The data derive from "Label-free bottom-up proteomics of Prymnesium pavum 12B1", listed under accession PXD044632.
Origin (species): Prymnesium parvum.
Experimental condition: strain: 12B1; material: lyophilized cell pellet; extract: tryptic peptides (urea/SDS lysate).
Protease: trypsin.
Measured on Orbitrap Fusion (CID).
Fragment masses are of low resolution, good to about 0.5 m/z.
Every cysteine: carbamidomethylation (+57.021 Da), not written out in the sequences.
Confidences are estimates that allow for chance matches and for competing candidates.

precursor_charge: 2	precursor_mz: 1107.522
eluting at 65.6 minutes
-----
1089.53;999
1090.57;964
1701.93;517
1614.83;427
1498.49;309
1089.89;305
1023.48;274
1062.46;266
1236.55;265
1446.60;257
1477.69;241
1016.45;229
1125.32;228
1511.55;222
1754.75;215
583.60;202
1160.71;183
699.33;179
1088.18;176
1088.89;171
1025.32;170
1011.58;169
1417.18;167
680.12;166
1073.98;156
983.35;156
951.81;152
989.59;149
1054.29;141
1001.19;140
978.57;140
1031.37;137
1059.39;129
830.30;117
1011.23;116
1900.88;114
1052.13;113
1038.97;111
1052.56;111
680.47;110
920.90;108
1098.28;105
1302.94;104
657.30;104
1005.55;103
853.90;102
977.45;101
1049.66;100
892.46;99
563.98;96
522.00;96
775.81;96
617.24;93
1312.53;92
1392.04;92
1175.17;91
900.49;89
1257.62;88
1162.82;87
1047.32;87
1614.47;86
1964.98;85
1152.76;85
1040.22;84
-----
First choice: AQNGAASPAPIAIADESSDETAK, strong, 90%
Molecular formula: C91H148N26O38
Calculated monoisotopic mass: 2213.0448 Da
Bond coverage: 8 of 22
Source protein: Protein MON2 homolog (AB1Y20_007511, A0AB34IZ11)
Location: 1681-1703
Taxon: Prymnesium parvum
Residues whose order the peaks leave open: A1-N3, G4-A6, P8-A9, P10-I11, A14-E16, S17-K23
Annotated peaks:
978.57 → b11+
1049.66 → b12+
1052.56 → y10+
1236.55 → y12+
1446.60 → y14+
1477.69 → b16+
1614.83 → y16+
1701.93 → y17+
1900.88 → y20+